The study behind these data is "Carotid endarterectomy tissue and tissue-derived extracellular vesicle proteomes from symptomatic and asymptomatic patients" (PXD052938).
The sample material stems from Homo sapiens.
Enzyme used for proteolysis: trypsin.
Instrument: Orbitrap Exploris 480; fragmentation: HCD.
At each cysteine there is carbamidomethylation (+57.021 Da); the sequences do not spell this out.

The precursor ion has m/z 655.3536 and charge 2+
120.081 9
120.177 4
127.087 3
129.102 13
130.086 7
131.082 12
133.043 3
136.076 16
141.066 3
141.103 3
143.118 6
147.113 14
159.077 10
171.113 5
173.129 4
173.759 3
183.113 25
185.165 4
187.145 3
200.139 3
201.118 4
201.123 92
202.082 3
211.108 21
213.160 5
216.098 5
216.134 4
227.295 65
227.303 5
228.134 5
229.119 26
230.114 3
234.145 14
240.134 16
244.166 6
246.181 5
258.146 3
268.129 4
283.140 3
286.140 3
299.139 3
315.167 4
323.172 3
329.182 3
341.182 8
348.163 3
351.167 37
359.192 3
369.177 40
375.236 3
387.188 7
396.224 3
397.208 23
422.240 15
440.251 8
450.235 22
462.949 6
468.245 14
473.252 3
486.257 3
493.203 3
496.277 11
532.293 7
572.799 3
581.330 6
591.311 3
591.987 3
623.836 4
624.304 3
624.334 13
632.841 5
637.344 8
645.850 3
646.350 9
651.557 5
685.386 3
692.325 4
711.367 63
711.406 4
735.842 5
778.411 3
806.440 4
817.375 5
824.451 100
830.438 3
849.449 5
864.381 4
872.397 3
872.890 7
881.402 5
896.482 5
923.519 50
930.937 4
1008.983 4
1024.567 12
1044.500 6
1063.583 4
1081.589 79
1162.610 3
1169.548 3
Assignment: EVGTVLSQVYSK (very strong, 99%)
Mass error: +0.1 ppm
Backbone bonds with an ion: 10 of 11
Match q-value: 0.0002
From protein: Apolipoprotein B-100 (APOB, P04114)
Protein positions: 4223-4234
Measured neutral mass: 1308.693 Da
Labelled peaks: y1 +K (147.113), y2 +S (234.145), y3 +Y (397.208), y4 +V (496.277), y5 +Q (624.334), y6 +S (711.367), y7 +L (824.451), y8 +V (923.519), y9 +T (1024.567), y10 +G (1081.589), b2 +EV (229.119), b3 +G (286.140), b4 +T (387.188), b5 +V (486.257), y1-18 (129.102), y1-17 (130.086), y2-18 (216.134), y7-18 (806.440), y10-18 (1063.583), y10-18^2 (532.293), b2-18 (211.108), b3-18 (268.129), b4-18 (369.177), b5-18 (468.245), b6-18 (581.330), a2 (201.123), a3 (258.146), a4 (359.192), p-18^2 (646.350), internal-GT-28 (131.082), internal-GT-18 (141.066), internal-GT (159.077), internal-VL-28 (185.165), internal-QV-28 (200.139), internal-VL (213.160), internal-SQ (216.098), internal-QV (228.134), internal-SQV (315.167), internal-LSQ (329.182), imm. Y (136.076)